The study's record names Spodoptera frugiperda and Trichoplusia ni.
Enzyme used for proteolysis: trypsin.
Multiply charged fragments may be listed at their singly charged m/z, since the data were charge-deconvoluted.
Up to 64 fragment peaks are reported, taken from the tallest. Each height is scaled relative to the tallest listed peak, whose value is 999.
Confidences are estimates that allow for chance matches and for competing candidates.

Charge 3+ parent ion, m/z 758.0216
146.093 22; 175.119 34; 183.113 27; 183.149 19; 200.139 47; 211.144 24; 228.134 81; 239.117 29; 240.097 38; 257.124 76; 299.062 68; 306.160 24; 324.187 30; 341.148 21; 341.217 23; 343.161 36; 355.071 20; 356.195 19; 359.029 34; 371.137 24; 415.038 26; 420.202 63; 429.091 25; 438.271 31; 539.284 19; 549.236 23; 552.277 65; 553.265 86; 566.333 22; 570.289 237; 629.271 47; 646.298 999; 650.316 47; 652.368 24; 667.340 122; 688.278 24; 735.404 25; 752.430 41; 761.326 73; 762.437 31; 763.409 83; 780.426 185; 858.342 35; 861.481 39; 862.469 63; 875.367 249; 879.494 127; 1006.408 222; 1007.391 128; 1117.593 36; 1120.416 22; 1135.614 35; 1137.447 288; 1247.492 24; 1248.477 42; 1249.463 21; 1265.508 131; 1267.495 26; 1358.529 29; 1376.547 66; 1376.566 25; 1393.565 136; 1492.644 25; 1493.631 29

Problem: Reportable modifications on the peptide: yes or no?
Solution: None.

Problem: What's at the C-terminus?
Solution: The residue is arginine (R).

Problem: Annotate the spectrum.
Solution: y1 = 175.119; internal PL-CO = 183.149; a2 = 200.139; internal PL = 211.144; b2 = 228.134; internal QQ = 257.124; y2 = 306.160; internal PEN = 341.148; b3 = 341.217; internal LDN = 343.161; internal VQQ = 356.195; y3 = 420.202; internal PLVQ = 438.271; b5-H2O = 552.277; b5-NH3 = 553.265; internal PLVQQ = 566.333; b5 = 570.289; y5-NH3 = 629.271; y5 = 646.298; b6-NH3 = 650.316; b6 = 667.340; y11-H2O²⁺ = 688.278; a7 = 752.430; y6 = 761.326; b7 = 780.426; y7-NH3 = 858.342; b8-H2O = 861.481; b8-NH3 = 862.469; y7 = 875.367; b8 = 879.494; y8 = 1006.408; b10-H2O = 1117.593; y9-NH3 = 1120.416; b10 = 1135.614; y9 = 1137.447; y10-H2O = 1247.492; y10-NH3 = 1248.477; y10 = 1265.508; y11-NH3 = 1376.547; y11 = 1393.565; y12 = 1492.644

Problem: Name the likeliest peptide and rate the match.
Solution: {"QVLDNPLVQQMMNDPENMR": "high"}